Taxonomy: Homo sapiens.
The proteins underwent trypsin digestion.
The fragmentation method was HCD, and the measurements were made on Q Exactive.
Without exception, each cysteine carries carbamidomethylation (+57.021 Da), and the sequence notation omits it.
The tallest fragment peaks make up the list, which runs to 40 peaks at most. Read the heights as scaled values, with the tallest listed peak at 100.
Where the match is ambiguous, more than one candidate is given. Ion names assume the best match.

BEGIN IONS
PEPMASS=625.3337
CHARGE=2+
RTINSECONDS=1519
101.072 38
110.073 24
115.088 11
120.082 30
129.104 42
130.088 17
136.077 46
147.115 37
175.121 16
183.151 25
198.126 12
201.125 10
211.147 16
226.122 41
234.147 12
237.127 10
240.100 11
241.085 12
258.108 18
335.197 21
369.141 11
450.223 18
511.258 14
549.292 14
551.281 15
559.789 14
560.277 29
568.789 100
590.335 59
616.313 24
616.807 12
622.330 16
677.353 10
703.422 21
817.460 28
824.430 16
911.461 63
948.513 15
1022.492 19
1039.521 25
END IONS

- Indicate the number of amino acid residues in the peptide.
  It has 11 residues.

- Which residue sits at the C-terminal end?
  Lysine, symbol K.

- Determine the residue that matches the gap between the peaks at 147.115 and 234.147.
  Peak-to-peak difference 87.032; matches serine (S), residue mass 87.032.

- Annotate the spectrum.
  immonium Q = 101.072 | immonium F = 120.082 | y1-H2O+ = 129.104 | y1-NH3+ = 130.088 | y1+ = 147.115 | a2+ = 183.151 | int PQ-CO = 198.126 | b2+ = 211.147 | int PQ = 226.122 | y2+ = 234.147 | y3+ = 335.197 | y4+ = 450.223 | y9-H2O++ = 511.258 | y5+ = 549.292 | y10-H2O++ = 559.789 | y10-NH3++ = 560.277 | y10++ = 568.789 | y6+ = 677.353 | y7+ = 824.430 | y8+ = 911.461 | y9-NH3+ = 1022.492 | y9+ = 1039.521

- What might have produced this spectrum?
  1. LPQSFQVDTSK, firm